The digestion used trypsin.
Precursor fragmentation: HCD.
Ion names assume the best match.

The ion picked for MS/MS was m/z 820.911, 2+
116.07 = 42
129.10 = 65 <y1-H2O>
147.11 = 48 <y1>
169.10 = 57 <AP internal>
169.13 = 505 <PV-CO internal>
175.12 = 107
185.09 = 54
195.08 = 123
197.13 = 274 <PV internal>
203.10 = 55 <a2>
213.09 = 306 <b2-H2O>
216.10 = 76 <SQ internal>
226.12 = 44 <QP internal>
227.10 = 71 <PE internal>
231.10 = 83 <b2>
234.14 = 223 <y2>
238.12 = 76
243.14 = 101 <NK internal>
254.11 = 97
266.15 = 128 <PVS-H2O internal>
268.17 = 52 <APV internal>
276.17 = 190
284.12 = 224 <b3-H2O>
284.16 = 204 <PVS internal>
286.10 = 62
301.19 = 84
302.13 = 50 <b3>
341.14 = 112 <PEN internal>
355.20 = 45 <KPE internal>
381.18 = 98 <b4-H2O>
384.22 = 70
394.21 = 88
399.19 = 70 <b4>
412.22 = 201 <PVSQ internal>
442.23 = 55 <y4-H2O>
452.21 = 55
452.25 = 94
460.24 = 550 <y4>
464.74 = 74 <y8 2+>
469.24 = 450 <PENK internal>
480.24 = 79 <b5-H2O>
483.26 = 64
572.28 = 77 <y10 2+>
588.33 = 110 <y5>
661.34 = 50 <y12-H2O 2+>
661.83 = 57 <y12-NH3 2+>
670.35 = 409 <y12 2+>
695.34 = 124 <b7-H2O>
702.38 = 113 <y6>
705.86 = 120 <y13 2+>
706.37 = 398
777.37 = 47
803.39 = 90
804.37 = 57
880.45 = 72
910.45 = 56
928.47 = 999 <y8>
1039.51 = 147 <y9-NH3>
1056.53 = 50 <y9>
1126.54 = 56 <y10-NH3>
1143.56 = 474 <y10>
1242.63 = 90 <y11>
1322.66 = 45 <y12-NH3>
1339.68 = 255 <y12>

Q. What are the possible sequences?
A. ETAPVSQPENKPESK, probability 99%